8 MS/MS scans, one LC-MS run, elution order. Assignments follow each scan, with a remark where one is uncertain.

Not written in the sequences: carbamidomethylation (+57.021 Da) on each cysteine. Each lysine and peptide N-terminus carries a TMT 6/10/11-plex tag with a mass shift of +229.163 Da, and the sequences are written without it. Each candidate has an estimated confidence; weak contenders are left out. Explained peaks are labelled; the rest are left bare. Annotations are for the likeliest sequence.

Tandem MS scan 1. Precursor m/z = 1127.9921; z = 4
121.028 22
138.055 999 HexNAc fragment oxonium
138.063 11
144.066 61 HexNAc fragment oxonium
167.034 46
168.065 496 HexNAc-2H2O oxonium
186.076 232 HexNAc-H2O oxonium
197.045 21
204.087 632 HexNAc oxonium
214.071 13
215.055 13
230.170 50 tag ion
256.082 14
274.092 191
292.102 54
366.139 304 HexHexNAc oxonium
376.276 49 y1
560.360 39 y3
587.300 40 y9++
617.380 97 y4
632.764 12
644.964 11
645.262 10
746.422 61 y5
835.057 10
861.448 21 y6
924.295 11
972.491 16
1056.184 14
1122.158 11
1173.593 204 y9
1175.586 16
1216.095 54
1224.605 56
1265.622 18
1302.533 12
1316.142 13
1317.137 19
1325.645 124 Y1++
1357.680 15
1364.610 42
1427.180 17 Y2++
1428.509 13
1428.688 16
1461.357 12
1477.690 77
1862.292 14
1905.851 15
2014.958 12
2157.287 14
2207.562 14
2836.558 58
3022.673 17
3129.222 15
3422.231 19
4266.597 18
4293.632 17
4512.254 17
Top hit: WNNTGCQALPSQDEGPSK carrying about 2061 Da of N-glycan of unsettled composition, taking the precursor as the M+1 isotope peak - fairly high
Neutral mass: 4507.939 Da

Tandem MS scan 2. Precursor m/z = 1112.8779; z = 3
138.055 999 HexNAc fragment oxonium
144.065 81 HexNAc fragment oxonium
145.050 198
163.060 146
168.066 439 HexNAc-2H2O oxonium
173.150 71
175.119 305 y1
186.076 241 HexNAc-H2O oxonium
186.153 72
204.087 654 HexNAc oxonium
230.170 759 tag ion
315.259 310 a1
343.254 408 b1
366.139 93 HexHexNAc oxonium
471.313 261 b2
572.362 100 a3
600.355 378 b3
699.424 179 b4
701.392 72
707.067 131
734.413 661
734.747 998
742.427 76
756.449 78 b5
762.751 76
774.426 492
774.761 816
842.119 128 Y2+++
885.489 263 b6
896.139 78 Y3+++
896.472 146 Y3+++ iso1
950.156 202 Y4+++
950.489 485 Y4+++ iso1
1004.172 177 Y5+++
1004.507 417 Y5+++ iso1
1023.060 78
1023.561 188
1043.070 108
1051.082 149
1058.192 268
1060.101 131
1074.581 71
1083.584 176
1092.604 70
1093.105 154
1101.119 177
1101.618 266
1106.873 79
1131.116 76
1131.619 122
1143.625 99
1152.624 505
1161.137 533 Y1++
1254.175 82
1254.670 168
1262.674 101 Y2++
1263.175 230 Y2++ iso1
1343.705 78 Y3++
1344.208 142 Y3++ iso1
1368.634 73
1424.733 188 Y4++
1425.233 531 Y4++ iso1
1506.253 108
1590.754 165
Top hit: IQEVGEITNLRVN(HexNAc2Hex5)FTR with an M+2 precursor - fairly high
Modifications: an N-glycan of composition HexNAc2Hex5 on N13
Cleavages seen: 7 of 15
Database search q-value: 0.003
Neutral mass: 3335.612 Da (M+2 peak)

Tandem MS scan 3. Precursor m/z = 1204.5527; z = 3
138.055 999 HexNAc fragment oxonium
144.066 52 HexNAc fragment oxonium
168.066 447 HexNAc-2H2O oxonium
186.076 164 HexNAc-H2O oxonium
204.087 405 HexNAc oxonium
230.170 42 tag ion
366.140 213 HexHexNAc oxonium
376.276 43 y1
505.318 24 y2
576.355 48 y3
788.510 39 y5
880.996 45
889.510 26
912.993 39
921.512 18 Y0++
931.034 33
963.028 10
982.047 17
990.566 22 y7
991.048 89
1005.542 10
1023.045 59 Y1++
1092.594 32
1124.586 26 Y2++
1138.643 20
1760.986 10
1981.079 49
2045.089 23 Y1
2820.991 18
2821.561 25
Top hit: NM(ox)TLFSDLVAEK, glycosylated (about 1769 Da of glycan, composition uncertain), taking the precursor as the M+1 isotope peak - fairly high
Neutral mass: 3610.636 Da

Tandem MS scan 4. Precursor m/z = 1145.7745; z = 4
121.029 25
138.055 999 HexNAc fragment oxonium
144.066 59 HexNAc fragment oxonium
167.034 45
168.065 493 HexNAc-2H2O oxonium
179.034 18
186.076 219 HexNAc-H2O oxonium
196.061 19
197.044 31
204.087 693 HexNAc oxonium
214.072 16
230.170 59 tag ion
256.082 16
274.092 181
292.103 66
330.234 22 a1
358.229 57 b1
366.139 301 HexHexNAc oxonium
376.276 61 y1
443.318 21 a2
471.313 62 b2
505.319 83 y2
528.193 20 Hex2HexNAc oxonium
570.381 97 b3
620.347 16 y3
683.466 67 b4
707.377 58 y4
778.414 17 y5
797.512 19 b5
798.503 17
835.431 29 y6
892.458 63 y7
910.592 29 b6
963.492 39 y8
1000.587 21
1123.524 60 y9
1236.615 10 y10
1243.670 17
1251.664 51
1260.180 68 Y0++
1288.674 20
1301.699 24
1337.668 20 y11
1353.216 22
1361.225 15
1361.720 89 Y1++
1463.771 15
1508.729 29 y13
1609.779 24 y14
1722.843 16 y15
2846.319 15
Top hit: QLVLNLTGNTLCAGGASDEK with an N-glycan of about 2061 Da, composition not settled - fairly high
Neutral mass: 4579.069 Da

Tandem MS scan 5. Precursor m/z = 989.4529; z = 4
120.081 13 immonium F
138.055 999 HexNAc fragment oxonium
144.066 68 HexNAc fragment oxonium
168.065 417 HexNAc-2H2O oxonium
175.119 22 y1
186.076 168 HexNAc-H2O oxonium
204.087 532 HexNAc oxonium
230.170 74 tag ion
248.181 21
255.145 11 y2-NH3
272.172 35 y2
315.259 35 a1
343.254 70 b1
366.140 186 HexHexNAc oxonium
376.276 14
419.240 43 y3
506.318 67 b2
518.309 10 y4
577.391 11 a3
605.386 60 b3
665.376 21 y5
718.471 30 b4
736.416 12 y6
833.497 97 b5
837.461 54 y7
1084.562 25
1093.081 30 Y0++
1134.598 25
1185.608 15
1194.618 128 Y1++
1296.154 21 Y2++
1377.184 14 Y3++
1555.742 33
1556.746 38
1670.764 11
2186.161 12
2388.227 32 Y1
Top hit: IYVLDGTQNDTAFVFPR plus an N-glycan near 1769 Da; its composition is open, taking the precursor as the M+1 isotope peak - fairly high
Neutral mass: 3953.782 Da

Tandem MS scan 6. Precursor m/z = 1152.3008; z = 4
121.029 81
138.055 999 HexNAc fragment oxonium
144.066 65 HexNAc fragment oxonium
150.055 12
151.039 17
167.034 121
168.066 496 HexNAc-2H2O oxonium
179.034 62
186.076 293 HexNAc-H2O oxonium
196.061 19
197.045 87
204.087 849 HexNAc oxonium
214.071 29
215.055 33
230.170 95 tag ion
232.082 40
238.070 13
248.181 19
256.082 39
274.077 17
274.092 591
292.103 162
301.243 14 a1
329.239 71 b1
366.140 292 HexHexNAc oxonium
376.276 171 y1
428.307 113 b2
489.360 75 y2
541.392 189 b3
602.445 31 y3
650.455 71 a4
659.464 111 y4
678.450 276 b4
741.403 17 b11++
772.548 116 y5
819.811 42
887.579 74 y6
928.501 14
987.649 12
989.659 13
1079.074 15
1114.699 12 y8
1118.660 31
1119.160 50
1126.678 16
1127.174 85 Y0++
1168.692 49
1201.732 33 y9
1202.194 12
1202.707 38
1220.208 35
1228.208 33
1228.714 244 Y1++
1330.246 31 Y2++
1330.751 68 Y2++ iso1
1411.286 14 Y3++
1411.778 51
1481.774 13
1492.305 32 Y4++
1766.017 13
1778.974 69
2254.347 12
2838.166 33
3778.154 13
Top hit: VVLHPNYSQVDIGLIK plus an N-glycan near 2353 Da; its composition is open - fairly high
Neutral mass: 4605.174 Da

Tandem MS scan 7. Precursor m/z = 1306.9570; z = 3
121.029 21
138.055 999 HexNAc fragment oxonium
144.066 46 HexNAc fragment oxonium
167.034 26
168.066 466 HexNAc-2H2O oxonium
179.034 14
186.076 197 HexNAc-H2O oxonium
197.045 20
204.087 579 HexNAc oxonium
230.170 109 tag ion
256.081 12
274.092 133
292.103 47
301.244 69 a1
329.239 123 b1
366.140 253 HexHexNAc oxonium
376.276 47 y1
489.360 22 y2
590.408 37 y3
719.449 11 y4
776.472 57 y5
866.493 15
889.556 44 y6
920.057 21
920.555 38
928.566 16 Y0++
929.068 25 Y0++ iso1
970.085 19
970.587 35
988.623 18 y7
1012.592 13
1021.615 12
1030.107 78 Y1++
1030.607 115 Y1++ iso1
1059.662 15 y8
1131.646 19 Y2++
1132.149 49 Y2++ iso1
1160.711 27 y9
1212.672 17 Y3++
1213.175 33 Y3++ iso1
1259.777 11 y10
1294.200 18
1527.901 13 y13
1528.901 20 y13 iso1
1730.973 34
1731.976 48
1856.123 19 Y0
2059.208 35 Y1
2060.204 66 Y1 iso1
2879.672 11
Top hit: VPGNVTAVLGETLK with an N-glycan of about 2061 Da, composition not settled, taking the precursor as the M+2 isotope peak - fairly high
Neutral mass: 3917.849 Da

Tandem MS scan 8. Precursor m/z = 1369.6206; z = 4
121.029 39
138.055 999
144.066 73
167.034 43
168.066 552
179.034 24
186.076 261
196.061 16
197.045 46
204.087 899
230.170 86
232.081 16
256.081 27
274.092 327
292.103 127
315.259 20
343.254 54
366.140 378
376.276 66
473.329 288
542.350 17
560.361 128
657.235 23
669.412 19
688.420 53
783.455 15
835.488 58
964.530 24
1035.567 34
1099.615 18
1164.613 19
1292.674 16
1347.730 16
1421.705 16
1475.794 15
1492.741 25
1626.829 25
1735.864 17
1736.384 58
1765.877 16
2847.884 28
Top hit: no reliable match
Neutral mass: 5474.453 Da

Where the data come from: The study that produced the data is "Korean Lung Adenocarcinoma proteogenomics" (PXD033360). In terms of species, the sample is from Homo sapiens. Recorded for this sample: material: lung tissue; clinical group: never-smoker lung adenocarcinoma without EGFR or ALK alteration; extract: tryptic peptides, high-pH reversed-phase fraction, global proteome; fraction: 2. Proteins were subjected to digestion with trypsin. Fragmentation was carried out by HCD, with Q Exactive as the instrument.